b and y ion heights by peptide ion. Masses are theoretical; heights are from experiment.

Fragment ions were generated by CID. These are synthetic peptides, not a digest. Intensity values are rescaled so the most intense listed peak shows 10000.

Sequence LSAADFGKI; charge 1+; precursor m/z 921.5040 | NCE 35
mz 808.420 intensity 3999 [y8] / mz 790.409 intensity 10000 [b8] / mz 721.388 intensity 3201 [y7] / mz 662.314 intensity 4299 [b7] / mz 650.351 intensity 2400 [y6] /
mz 605.293 intensity 3701 [b6] / mz 579.314 intensity 2700 [y5] / mz 464.287 intensity 8501 [y4] / mz 458.225 intensity 1700 [b5] / mz 343.198 intensity 400 [b4] /
mz 317.218 intensity 1300 [y3] / mz 260.197 intensity 200 [y2]

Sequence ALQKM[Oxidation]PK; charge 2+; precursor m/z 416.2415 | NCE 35
mz 685.370 intensity 2051 [b6] / mz 647.354 intensity 10000 [y5] / mz 588.317 intensity 1538 [b5] / mz 519.296 intensity 6411 [y4] / mz 441.282 intensity 1025 [b4] /
mz 391.201 intensity 3845 [y3] / mz 380.723 intensity 8975 [y6²⁺] / mz 343.189 intensity 1282 [b6²⁺] / mz 324.181 intensity 3589 [y5²⁺] / mz 313.187 intensity 3076 [b3] /
mz 260.152 intensity 1025 [y4²⁺] / mz 244.166 intensity 1794 [y2] / mz 185.128 intensity 2820 [b2] / mz 147.113 intensity 3589 [y1]

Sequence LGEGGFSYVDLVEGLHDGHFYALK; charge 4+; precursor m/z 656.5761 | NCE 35
mz 1237.610 intensity 200 [b12] / mz 1162.571 intensity 1000 [y21²⁺] / mz 1138.542 intensity 900 [b11] / mz 1134.060 intensity 300 [y20²⁺] / mz 1105.549 intensity 400 [y19²⁺] /
mz 1087.532 intensity 100 [y9] / mz 1032.015 intensity 3701 [y18²⁺] / mz 1025.457 intensity 1500 [b10] / mz 988.499 intensity 2800 [y17²⁺] / mz 950.473 intensity 200 [y8] /
mz 910.430 intensity 400 [b9] / mz 906.968 intensity 5000 [y16²⁺] / mz 894.926 intensity 300 [b17²⁺] / mz 857.433 intensity 9399 [y15²⁺] / mz 837.412 intensity 7202 [b16²⁺] /
mz 835.446 intensity 300 [y7] / mz 826.397 intensity 300 [b23³⁺] / mz 818.397 intensity 4199 [y22³⁺] / mz 811.362 intensity 1300 [b8] / mz 799.920 intensity 2600 [y14²⁺] /
mz 788.703 intensity 400 [b22³⁺] / mz 778.425 intensity 200 [y6] / mz 775.383 intensity 10000 [y21³⁺] / mz 765.023 intensity 200 [b21³⁺] / mz 756.376 intensity 2400 [y20³⁺] /
mz 743.378 intensity 2700 [y13²⁺] / mz 737.369 intensity 1200 [y19³⁺] / mz 693.844 intensity 3000 [y12²⁺] / mz 688.346 intensity 3999 [y18³⁺] / mz 659.335 intensity 200 [y17³⁺] /
mz 648.299 intensity 500 [b7] / mz 641.366 intensity 400 [y5] / mz 629.322 intensity 3201 [y11²⁺] / mz 604.981 intensity 2800 [y16³⁺] / mz 600.812 intensity 400 [y10²⁺] /
mz 571.958 intensity 1300 [y15³⁺] / mz 561.267 intensity 500 [b6] / mz 544.270 intensity 800 [y9²⁺] / mz 533.616 intensity 1000 [y14³⁺] / mz 495.921 intensity 700 [y13³⁺] /
mz 494.297 intensity 300 [y4] / mz 475.740 intensity 300 [y8²⁺] / mz 462.898 intensity 300 [y12³⁺] / mz 419.884 intensity 100 [y11³⁺] / mz 418.227 intensity 700 [y7²⁺] /
mz 414.198 intensity 200 [b5] / mz 357.177 intensity 300 [b4] / mz 300.155 intensity 500 [b3]

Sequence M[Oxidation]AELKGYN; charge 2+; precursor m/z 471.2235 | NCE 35
mz 809.386 intensity 7427 [b7] / mz 794.404 intensity 1428 [y7] / mz 723.367 intensity 8857 [y6] / mz 646.323 intensity 571 [b6] / mz 594.325 intensity 10000 [y5] /
mz 589.301 intensity 857 [b5] / mz 481.241 intensity 3713 [y4] / mz 461.206 intensity 6001 [b4] / mz 405.197 intensity 3428 [b7²⁺] / mz 397.706 intensity 857 [y7²⁺] /
mz 362.187 intensity 286 [y6²⁺] / mz 353.146 intensity 1714 [y3] / mz 348.122 intensity 5713 [b3] / mz 296.124 intensity 571 [y2] / mz 219.080 intensity 6001 [b2]

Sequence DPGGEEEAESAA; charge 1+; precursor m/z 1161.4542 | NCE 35
mz 1072.406 intensity 10000 [b11] / mz 1046.427 intensity 400 [y11] / mz 1001.369 intensity 3501 [b10] / mz 949.375 intensity 300 [y10] / mz 914.337 intensity 5801 [b9] /
mz 785.295 intensity 1600 [b8] / mz 714.258 intensity 1400 [b7] / mz 585.215 intensity 300 [b6] / mz 577.246 intensity 100 [y6] / mz 456.173 intensity 200 [b5]

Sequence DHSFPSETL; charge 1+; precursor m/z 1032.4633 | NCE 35
mz 917.436 intensity 2200 [y8] / mz 901.369 intensity 4199 [b8] / mz 800.321 intensity 4299 [b7] / mz 780.377 intensity 1400 [y7] / mz 693.345 intensity 4500 [y6] /
mz 671.278 intensity 300 [b6] / mz 584.246 intensity 400 [b5] / mz 546.277 intensity 10000 [y5] / mz 487.194 intensity 2700 [b4] / mz 340.125 intensity 500 [b3]

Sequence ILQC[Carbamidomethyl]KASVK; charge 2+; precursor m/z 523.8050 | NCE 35
mz 933.519 intensity 625 [y8] / mz 900.497 intensity 2188 [b8] / mz 820.435 intensity 9531 [y7] / mz 801.429 intensity 781 [b7] / mz 714.397 intensity 938 [b6] /
mz 692.376 intensity 5469 [y6] / mz 643.360 intensity 469 [b5] / mz 532.345 intensity 781 [y5] / mz 515.265 intensity 4688 [b4] / mz 467.263 intensity 10000 [y8²⁺] /
mz 450.752 intensity 312 [b8²⁺] / mz 410.721 intensity 3438 [y7²⁺] / mz 404.250 intensity 1406 [y4] / mz 355.234 intensity 781 [b3] / mz 333.213 intensity 938 [y3] /
mz 246.181 intensity 312 [y2] / mz 227.175 intensity 1562 [b2]

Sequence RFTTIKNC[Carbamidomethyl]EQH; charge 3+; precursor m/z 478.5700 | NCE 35
mz 861.494 intensity 200 [b7] / mz 815.346 intensity 900 [y6] / mz 747.451 intensity 2200 [b6] / mz 687.252 intensity 5698 [y5] / mz 639.301 intensity 2800 [y10²⁺] /
mz 619.356 intensity 10000 [b5] / mz 575.787 intensity 2900 [b9²⁺] / mz 573.209 intensity 2000 [y4] / mz 565.767 intensity 100 [y9²⁺] / mz 515.243 intensity 400 [y8²⁺] /
mz 511.266 intensity 400 [b8²⁺] / mz 506.272 intensity 2700 [b4] / mz 431.251 intensity 1500 [b7²⁺] / mz 413.178 intensity 800 [y3] / mz 408.177 intensity 2100 [y6²⁺] /
mz 405.224 intensity 700 [b3] / mz 374.229 intensity 200 [b6²⁺] / mz 344.129 intensity 1200 [y5²⁺] / mz 304.177 intensity 400 [b2] / mz 287.108 intensity 200 [y4²⁺] /
mz 284.135 intensity 700 [y2] / mz 156.077 intensity 3101 [y1]

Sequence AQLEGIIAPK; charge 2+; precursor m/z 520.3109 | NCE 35
mz 840.519 intensity 10000 [y8] / mz 796.456 intensity 2000 [b8] / mz 727.435 intensity 4099 [y7] / mz 725.419 intensity 1801 [b7] / mz 612.335 intensity 600 [b6] /
mz 598.392 intensity 2000 [y6] / mz 541.371 intensity 200 [y5] / mz 499.251 intensity 100 [b5] / mz 484.792 intensity 300 [y9²⁺] / mz 442.230 intensity 1000 [b4] /
mz 428.287 intensity 800 [y4] / mz 420.763 intensity 300 [y8²⁺] / mz 315.203 intensity 2200 [y3] / mz 313.187 intensity 1400 [b3] / mz 244.166 intensity 1400 [y2] /
mz 200.103 intensity 2800 [b2]

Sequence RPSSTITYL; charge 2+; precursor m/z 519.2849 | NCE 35
mz 906.468 intensity 2727 [b8] / mz 743.405 intensity 4949 [b7] / mz 642.357 intensity 3132 [b6] / mz 529.273 intensity 202 [b5] / mz 453.738 intensity 10000 [b8²⁺] /
mz 396.213 intensity 1414 [y3] / mz 372.206 intensity 505 [b7²⁺] / mz 295.165 intensity 3132 [y2] / mz 265.140 intensity 1010 [b5²⁺] / mz 254.161 intensity 202 [b2]

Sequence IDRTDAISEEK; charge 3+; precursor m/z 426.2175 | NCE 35
mz 785.415 intensity 500 [b7] / mz 676.351 intensity 400 [y6] / mz 672.331 intensity 4900 [b6] / mz 605.314 intensity 1300 [y5] / mz 601.294 intensity 500 [b5] /
mz 582.281 intensity 3301 [y10²⁺] / mz 565.770 intensity 100 [b10²⁺] / mz 524.767 intensity 1100 [y9²⁺] / mz 501.249 intensity 300 [b9²⁺] / mz 492.230 intensity 10000 [y4] /
mz 486.267 intensity 100 [b4] / mz 405.198 intensity 700 [y3] / mz 393.211 intensity 1300 [b7²⁺] / mz 385.219 intensity 100 [b3] / mz 338.679 intensity 200 [y6²⁺] /
mz 336.669 intensity 800 [b6²⁺] / mz 303.161 intensity 1400 [y5²⁺] / mz 301.151 intensity 700 [b5²⁺] / mz 276.155 intensity 1100 [y2] / mz 246.619 intensity 900 [y4²⁺] /
mz 229.118 intensity 200 [b2]